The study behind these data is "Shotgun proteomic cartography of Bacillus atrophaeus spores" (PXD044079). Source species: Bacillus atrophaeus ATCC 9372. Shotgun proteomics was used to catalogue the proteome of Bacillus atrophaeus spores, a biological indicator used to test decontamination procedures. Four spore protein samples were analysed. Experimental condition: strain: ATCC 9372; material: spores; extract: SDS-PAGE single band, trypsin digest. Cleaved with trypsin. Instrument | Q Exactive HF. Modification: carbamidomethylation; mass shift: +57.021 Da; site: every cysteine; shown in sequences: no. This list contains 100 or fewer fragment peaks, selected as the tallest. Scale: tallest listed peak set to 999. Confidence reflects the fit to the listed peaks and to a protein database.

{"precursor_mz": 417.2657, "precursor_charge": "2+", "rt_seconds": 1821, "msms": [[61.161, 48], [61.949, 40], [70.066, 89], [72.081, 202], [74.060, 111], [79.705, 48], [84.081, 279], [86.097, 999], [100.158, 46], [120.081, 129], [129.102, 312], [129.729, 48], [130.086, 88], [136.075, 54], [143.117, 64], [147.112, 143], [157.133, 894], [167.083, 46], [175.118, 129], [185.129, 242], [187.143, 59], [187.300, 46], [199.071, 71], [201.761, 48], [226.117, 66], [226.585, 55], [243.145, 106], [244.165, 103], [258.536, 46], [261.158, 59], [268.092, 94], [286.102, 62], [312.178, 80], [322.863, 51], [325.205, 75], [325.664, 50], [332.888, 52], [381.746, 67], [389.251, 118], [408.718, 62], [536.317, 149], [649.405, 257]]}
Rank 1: AILFNKK, probability 0.98
PTMs: none
Intensity explained: 68%
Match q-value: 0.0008
Protein: Glycerol kinase (glpK, A0ABM5LU50)
Organism: Bacillus atrophaeus
Measured neutral mass: 832.517 Da
Residues the ladder does not order: N5-K6
Matched peaks: 84.081 = immonium K-NH3 | 86.097 = immonium L/I | 120.081 = immonium F | 129.102 = y1-H2O | 130.086 = y1-NH3 | 147.112 = y1 | 157.133 = a2 | 185.129 = b2 | 243.145 = int NK | 261.158 = int LF | 325.205 = y5 2+ | 381.746 = y6 2+ | 389.251 = y3 | 536.317 = y4 | 649.405 = y5